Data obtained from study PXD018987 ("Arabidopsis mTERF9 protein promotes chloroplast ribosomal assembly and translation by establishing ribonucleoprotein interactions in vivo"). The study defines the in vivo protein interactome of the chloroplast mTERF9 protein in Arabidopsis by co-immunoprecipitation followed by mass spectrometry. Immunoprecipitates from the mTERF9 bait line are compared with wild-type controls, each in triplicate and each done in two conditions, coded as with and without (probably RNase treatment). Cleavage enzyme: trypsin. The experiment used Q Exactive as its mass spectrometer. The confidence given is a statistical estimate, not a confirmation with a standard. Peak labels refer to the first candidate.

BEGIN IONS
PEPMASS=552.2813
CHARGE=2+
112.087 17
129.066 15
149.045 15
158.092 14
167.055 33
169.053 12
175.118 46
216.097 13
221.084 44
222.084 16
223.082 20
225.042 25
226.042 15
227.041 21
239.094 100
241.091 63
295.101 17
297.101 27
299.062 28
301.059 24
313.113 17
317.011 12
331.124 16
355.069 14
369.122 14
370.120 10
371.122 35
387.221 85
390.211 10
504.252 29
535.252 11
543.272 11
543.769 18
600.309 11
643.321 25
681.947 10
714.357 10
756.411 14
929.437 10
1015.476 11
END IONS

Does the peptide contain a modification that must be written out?
No.

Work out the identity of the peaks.
R-NH3 immonium (112.087) | b2 (129.066) | y1-NH3 (158.092) | y1 (175.118) | b3 (216.097) | b4-H2O (313.113) | b4 (331.124) | y6++ (387.221) | y3 (390.211) | y4 (504.252) | precursor-H2O++ (543.272) | precursor-NH3++ (543.769) | b6 (600.309) | y5-NH3 (643.321) | b7 (714.357) | y6-NH3 (756.411) | b9 (929.437) | y9-NH3 (1015.476)

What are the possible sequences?
AGSDLRNQSR
Conf.: firm, 99%

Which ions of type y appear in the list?
y1, y3, y4 and y6.